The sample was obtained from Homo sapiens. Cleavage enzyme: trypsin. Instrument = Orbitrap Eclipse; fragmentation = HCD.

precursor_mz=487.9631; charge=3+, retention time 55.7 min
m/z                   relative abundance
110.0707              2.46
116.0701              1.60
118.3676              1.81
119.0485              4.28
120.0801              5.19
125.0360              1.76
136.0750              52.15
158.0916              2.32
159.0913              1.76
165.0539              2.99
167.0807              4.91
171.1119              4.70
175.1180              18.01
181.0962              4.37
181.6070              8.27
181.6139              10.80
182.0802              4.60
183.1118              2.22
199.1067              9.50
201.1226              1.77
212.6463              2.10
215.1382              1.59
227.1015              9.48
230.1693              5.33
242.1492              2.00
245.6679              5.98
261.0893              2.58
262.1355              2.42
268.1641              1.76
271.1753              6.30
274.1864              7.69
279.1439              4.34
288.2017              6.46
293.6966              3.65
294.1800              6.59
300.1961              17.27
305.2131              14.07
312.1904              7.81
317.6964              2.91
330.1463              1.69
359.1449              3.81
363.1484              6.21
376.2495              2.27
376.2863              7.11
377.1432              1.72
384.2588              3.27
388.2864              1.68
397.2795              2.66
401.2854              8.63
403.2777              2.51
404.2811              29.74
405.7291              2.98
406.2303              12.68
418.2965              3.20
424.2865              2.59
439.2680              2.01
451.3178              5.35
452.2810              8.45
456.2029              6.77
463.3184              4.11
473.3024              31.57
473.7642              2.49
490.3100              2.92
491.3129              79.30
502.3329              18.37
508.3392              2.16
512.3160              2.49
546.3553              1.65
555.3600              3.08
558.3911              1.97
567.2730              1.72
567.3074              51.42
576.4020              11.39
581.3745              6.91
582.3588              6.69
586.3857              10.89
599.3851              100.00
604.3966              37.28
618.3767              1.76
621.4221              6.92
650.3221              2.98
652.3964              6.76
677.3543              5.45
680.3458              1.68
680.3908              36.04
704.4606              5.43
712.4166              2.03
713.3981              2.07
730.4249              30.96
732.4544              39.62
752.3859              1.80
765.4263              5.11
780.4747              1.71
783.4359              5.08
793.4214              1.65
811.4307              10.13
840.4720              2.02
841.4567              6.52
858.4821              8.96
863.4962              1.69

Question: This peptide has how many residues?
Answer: The peptide is 10 residues long.

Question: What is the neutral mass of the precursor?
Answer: The expression (m/z − 1.00728) × 3 evaluates to 1460.867 Da.

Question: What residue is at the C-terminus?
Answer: Arginine, written R.

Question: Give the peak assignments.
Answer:
- y1, 175.1180
- y2, 288.2017
- y3, 401.2854
- y4, 502.3329
- y5, 599.3851
- y5^2+, 300.1961
- y6, 730.4249
- y7, 858.4821
- b1, 404.2811
- b2, 491.3129
- b3, 604.3966
- b4, 732.4544
- b5, 863.4962
- y1-NH3, 158.0916
- y2-NH3, 271.1753
- y3-NH3, 384.2588
- y5-H2O, 581.3745
- y5-NH3, 582.3588
- y6-H2O, 712.4166
- y6-NH3, 713.3981
- y7-H2O, 840.4720
- y7-NH3, 841.4567
- b2-H2O, 473.3024
- b3-H2O, 586.3857
- a1, 376.2863
- a2, 463.3184
- a3, 576.4020
- a4, 704.4606
- internal PT-CO, 171.1119
- internal PT-H2O, 181.0962
- internal SI-H2O, 183.1118
- internal PT, 199.1067
- internal SI, 201.1226
- internal TI, 215.1382
- internal IQ, 242.1492
- internal PTI-H2O, 294.1800
- internal PTI, 312.1904
- internal MPT, 330.1463
- cleaved tag, 305.2131

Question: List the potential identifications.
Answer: (+304.21)-VSIQMPTIIR (prob. 99%)